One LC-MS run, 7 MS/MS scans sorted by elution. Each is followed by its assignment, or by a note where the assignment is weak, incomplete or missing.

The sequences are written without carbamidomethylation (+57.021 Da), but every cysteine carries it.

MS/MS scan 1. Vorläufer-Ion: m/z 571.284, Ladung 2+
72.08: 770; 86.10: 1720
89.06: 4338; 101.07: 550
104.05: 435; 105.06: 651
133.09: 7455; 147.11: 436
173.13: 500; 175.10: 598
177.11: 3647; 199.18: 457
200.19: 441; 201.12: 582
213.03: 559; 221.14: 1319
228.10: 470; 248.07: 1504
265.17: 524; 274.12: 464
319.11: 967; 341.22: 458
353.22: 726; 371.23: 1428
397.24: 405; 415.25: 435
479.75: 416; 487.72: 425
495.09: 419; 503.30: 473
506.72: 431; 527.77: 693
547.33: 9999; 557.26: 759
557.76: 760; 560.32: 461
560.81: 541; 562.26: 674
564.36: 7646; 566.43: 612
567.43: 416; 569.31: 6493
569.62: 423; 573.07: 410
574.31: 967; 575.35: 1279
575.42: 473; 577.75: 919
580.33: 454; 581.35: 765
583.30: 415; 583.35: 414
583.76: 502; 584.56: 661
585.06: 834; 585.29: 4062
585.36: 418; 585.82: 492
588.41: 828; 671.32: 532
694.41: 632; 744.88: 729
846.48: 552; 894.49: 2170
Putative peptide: SCAEFLSLSK 0.90
From protein: ATP synthase peripheral stalk subunit d (ATP5PD, A0A9L0TAI0)
Stretches of unproven order: F5-S9
Peak assignments: 894.49 (y8) | 86.10 (L/I immonium) | 248.07 (b2) | 319.11 (b3) | 527.77 (y9^2+) | 694.41 (y6) | 147.11 (y1)

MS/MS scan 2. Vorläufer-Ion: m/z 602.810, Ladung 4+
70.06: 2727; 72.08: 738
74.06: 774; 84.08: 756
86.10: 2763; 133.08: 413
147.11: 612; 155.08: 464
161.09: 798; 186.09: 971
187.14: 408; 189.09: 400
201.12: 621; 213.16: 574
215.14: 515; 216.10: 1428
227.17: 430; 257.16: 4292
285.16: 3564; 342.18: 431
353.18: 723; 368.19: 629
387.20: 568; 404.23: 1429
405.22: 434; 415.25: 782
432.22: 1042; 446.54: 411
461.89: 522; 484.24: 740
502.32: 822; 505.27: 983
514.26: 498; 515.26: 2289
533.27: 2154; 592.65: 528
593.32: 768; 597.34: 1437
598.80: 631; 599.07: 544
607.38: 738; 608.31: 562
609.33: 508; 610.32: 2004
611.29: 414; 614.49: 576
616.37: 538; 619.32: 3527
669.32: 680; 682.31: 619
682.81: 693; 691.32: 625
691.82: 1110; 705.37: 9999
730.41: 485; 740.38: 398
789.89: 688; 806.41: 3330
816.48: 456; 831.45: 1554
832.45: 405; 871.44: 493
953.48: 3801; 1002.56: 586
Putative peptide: LCQHFEALHSGTPVTNNLLEK 0.90
From protein: Sperm acrosome associated 9 (SPACA9, F6V308)
Stretches of unproven order: L1-L8, H9-S10, G11-T12, P13-V14, L18-E20
Peak assignments: 705.37 (y13^2+) | 86.10 (L/I immonium) | 70.06 (P immonium) | 831.45 (y7) | 505.27 (y9-18^2+) | 502.32 (y4) | 74.06 (y1^2+) | 593.32 (y11^2+) | 84.08 (K-17 immonium) | 72.08 (V immonium) | 682.81 (b12-17^2+) | 691.32 (b12^2+) | 682.31 (b12-18^2+) | 147.11 (y1) | 616.37 (y5) | 730.41 (y6) | 342.18 (internal NNL)

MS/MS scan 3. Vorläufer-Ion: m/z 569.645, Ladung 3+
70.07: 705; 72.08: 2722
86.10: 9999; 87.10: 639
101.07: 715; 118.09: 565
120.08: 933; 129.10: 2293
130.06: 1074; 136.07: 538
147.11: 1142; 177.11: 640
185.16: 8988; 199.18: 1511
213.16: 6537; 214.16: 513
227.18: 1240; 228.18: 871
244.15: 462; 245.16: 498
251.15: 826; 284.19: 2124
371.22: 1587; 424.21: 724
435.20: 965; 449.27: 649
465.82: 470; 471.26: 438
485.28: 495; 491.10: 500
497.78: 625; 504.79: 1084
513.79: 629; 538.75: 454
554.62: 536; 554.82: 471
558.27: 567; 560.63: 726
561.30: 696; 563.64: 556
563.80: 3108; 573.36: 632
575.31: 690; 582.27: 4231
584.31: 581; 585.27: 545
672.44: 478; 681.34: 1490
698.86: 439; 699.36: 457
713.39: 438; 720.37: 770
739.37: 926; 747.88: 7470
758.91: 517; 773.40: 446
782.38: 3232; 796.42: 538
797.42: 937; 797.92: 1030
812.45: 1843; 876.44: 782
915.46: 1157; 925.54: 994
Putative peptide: LVVDKQEITVFQCK 0.99
From protein: Glyceraldehyde-3-phosphate dehydrogenase (GAPDHS, A0A3Q2LU41)
Stretches of unproven order: V3-E7, Q12-C13
Peak assignments: 86.10 (L/I immonium) | 185.16 (a2) | 747.88 (y12^2+) | 213.16 (b2) | 582.27 (y4) | 782.38 (y6) | 72.08 (V immonium) | 129.10 (y1-18) | 812.45 (b7) | 681.34 (y5) | 147.11 (y1) | 504.79 (b9-18^2+) | 797.92 (y13^2+ iso1) | 925.54 (b8) | 435.20 (y3) | 797.42 (y13^2+) | 120.08 (F immonium) | 739.37 (y12-17^2+) | 101.07 (Q immonium) | 87.10 (L/I immonium iso1) | 513.79 (b9^2+) | 563.64 (p-18^3+) | 554.82 (b10-17^2+) | 471.26 (internal VDKQ)

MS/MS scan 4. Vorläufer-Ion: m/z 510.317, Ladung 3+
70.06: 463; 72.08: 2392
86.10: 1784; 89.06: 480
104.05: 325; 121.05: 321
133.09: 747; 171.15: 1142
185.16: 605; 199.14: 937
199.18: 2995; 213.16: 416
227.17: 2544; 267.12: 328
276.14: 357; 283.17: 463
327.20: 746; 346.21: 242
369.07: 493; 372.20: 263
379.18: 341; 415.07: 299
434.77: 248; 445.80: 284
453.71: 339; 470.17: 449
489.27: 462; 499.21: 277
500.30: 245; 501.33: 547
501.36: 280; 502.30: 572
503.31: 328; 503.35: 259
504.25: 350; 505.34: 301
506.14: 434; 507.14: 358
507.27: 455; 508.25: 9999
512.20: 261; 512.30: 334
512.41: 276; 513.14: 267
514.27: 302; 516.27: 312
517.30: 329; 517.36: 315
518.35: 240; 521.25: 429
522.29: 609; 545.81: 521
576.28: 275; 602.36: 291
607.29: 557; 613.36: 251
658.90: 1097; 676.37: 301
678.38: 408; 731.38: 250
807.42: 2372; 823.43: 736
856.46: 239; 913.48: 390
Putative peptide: LVLLLSSSVNSLRK 0.90
From protein: Dynein axonemal heavy chain 8 (DNAH8, F6XL90)
Stretches of unproven order: L1-V2, S6-K14
Peak assignments: 72.08 (V immonium) | 86.10 (L/I immonium) | 658.90 (y12^2+) | 185.16 (a2) | 545.81 (y10^2+) | 489.27 (y9^2+) | 213.16 (b2) | 602.36 (y11^2+)

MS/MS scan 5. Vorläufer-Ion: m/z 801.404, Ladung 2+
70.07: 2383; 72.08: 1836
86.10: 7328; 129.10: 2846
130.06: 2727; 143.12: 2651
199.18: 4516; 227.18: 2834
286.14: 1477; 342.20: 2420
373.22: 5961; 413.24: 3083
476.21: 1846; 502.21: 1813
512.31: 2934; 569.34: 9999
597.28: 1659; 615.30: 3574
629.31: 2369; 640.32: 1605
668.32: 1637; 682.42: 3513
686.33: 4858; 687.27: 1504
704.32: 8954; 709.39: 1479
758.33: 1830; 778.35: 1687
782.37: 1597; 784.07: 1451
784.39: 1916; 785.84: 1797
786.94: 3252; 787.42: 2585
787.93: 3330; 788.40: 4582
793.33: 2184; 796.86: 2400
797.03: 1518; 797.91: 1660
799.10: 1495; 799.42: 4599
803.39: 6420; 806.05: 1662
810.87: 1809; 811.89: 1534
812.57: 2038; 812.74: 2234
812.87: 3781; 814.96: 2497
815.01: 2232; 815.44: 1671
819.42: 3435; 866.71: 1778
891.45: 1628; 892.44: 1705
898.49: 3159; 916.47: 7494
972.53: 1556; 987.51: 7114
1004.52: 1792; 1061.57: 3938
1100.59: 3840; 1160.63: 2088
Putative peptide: GLSDELALVDLDEGR 0.90
From protein: L-lactate dehydrogenase (LDHAL6B, A0A9L0SXS2)
Stretches of unproven order: G1-E5, D10-L11, D12-R15
Peak assignments: 704.32 (y6) | 916.47 (y8) | 86.10 (L/I immonium) | 987.51 (y9) | 803.39 (y7) | 686.33 (b7) | 799.42 (b8) | 1100.59 (y10) | 615.30 (b6) | 898.49 (b9) | 143.12 (a2) | 476.21 (y4) | 72.08 (V immonium) | 502.21 (b5) | 597.28 (b6-18) | 668.32 (b7-18)

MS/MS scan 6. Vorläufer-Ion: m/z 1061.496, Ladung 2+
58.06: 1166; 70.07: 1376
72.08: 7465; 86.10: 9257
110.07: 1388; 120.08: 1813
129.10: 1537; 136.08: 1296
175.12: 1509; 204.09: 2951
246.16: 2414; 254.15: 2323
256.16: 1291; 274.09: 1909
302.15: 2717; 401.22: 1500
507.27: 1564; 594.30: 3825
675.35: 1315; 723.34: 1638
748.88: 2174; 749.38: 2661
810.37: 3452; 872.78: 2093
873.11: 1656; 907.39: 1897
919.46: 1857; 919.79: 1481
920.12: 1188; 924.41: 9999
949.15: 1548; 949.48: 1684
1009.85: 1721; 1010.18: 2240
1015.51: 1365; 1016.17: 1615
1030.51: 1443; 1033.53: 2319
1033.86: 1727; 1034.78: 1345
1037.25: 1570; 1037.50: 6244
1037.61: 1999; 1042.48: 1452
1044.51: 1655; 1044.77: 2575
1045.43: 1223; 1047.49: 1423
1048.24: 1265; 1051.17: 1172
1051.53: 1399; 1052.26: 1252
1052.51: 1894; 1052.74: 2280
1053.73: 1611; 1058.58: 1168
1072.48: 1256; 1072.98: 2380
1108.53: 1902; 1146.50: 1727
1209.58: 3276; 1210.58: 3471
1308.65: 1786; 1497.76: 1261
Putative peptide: GLMVYANQVASDMMFSVMK 0.60
Peak assignments: 86.10 (L/I immonium) | 72.08 (V immonium) | 594.30 (y5-17) | 302.15 (b3) | 1052.51 (p-18^2+) | 120.08 (F immonium) | 1146.50 (y10) | 129.10 (y1-18) | 401.22 (b4) | 1030.51 (b10-17) | 136.08 (Y immonium)

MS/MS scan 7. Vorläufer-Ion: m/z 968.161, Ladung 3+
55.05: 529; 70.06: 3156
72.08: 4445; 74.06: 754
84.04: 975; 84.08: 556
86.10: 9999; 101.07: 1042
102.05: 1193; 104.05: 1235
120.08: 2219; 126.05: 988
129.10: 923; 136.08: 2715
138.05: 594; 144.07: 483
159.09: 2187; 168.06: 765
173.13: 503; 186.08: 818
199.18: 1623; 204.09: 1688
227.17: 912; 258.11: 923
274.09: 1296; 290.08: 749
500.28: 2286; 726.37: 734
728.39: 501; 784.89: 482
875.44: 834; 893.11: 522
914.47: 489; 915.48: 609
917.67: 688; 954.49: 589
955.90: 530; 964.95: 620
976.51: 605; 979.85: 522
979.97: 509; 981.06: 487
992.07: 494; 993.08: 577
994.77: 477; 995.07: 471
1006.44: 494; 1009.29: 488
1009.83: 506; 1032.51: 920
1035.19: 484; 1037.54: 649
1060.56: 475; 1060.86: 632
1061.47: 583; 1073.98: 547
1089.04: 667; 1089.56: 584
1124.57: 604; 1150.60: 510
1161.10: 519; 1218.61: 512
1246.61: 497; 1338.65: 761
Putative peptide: IIGGQDAALGAWPWMVSLQVFTYHNK 0.60
Peak assignments: 86.10 (L/I immonium) | 72.08 (V immonium) | 70.06 (P immonium) | 136.08 (Y immonium) | 120.08 (F immonium) | 159.09 (W immonium) | 199.18 (a2) | 104.05 (M immonium) | 101.07 (Q immonium) | 84.04 (Q-17 immonium) | 129.10 (y1-18) | 258.11 (internal DAA) | 1032.51 (y17^2+) | 227.17 (b2) | 875.44 (y14^2+) | 1338.65 (y24^2+) | 74.06 (y1^2+) | 726.37 (b8) | 1089.04 (y18^2+) | 1124.57 (y19^2+) | 84.08 (K-17 immonium) | 1218.61 (y10-18)

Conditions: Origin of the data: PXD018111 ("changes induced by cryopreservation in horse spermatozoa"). Origin (species): Equus caballus. The study examines how cryopreservation changes the proteome of stallion spermatozoa. It uses a split-sample design: each ejaculate was divided into a fresh aliquot and a frozen-thawed aliquot. Samples were pooled per stallion before LC-MS/MS proteomics. Colloid-centrifuged sperm washed in PBS, lysed in urea/thiourea/C7Bz0 buffer, reduced with DTT, alkylated with IAA, trypsin digested; Agilent 1290 UHPLC on AdvanceBio Peptide Mapping column, Agilent 6550 Q-TOF, positive ESI, auto MS/MS. Conditions of this sample: material: spermatozoa; method: UHPLC-Q-TOF MS/MS, positive mode. The digest was prepared with trypsin. Fragmentation mode: CID.